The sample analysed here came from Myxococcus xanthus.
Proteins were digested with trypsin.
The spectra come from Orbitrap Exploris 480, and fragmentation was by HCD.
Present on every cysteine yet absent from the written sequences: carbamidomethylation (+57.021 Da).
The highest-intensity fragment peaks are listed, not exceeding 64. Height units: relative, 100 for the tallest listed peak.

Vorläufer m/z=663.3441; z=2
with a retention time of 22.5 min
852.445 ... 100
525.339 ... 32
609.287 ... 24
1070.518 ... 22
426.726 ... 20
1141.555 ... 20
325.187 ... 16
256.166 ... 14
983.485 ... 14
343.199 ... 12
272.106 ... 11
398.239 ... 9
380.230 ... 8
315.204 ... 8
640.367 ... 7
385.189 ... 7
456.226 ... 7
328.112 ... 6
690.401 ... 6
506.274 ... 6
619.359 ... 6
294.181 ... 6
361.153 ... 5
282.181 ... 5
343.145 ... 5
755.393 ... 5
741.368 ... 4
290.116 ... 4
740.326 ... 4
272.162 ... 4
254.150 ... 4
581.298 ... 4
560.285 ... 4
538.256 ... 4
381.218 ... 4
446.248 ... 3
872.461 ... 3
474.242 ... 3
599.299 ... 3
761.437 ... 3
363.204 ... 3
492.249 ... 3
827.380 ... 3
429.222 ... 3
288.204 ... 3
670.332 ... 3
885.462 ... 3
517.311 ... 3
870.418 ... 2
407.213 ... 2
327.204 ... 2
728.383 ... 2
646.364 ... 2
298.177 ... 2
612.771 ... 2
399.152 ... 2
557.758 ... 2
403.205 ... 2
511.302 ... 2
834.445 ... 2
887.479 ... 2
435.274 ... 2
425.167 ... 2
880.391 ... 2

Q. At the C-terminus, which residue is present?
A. Lysine, i.e. K.

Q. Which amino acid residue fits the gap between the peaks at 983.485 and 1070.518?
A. The spacing comes out at 87.033. That corresponds to serine (S), residue mass 87.032.

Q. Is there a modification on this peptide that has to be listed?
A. No, there is none to report.

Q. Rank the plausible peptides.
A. {"ALASMPDDPLAPK": "99%"}

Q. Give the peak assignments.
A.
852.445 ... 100 [y8]
525.339 ... 32 [y5]
609.287 ... 24 [internal-PDDPLA]
1070.518 ... 22 [y10]
426.726 ... 20 [y8 2+]
1141.555 ... 20 [y11]
325.187 ... 16 [b4-H2O]
256.166 ... 14 [b3]
983.485 ... 14 [y9]
343.199 ... 12 [b4]
272.106 ... 11 [internal-ASM-H2O]
398.239 ... 9 [n/a]
380.230 ... 8 [n/a]
315.204 ... 8 [y3]
640.367 ... 7 [y6]
385.189 ... 7 [n/a]
456.226 ... 7 [b5-H2O]
328.112 ... 6 [internal-PDD]
690.401 ... 6 [n/a]
506.274 ... 6 [n/a]
619.359 ... 6 [n/a]
294.181 ... 6 [n/a]
361.153 ... 5 [n/a]
282.181 ... 5 [internal-PLA]
343.145 ... 5 [n/a]
755.393 ... 5 [y7]
741.368 ... 4 [n/a]
290.116 ... 4 [internal-ASM]
740.326 ... 4 [n/a]
272.162 ... 4 [internal-LAS]
254.150 ... 4 [internal-LAS-H2O]
581.298 ... 4 [n/a]
560.285 ... 4 [n/a]
538.256 ... 4 [n/a]
381.218 ... 4 [n/a]
446.248 ... 3 [n/a]
872.461 ... 3 [n/a]
474.242 ... 3 [b5]
599.299 ... 3 [n/a]
761.437 ... 3 [n/a]
363.204 ... 3 [n/a]
492.249 ... 3 [y9 2+]
827.380 ... 3 [n/a]
429.222 ... 3 [n/a]
288.204 ... 3 [n/a]
670.332 ... 3 [n/a]
885.462 ... 3 [n/a]
517.311 ... 3 [n/a]
870.418 ... 2 [n/a]
407.213 ... 2 [n/a]
327.204 ... 2 [n/a]
728.383 ... 2 [n/a]
646.364 ... 2 [n/a]
298.177 ... 2 [y3-NH3]
612.771 ... 2 [n/a]
399.152 ... 2 [n/a]
557.758 ... 2 [n/a]
403.205 ... 2 [n/a]
511.302 ... 2 [n/a]
834.445 ... 2 [n/a]
887.479 ... 2 [n/a]
435.274 ... 2 [n/a]
425.167 ... 2 [internal-PDDP]
880.391 ... 2 [b9-H2O]

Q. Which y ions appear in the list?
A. y3, y5, y6, y7, y8, y9, y10 and y11.

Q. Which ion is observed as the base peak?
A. Identity of m/z 852.445: y8 - the last 8 residues (PDDPLAPK), charge 1+.

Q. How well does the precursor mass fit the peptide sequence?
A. Using the theoretical m/z of 663.3421, one obtains an error of +3.0 ppm.